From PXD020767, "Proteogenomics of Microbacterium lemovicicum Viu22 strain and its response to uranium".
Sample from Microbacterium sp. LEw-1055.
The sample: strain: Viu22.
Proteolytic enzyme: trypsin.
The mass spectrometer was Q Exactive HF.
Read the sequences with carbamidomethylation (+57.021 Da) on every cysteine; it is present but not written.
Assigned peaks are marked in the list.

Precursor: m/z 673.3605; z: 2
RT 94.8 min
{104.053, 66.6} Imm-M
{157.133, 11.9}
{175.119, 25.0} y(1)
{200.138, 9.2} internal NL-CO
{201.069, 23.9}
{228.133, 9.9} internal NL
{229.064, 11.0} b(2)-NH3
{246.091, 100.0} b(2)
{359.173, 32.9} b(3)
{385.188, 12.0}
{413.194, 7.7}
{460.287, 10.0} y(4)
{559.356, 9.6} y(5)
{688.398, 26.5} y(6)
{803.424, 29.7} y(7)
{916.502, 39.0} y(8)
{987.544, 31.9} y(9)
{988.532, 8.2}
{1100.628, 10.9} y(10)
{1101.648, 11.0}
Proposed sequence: MNLALDEVLTAR, probability 0.99
Elemental formula: C57H100N16O19S; Calculated mass: 1344.7071 Da; Intensity explained: 85%; Cleavages seen: 8 of 11; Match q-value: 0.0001; Measured neutral mass: 1344.706 Da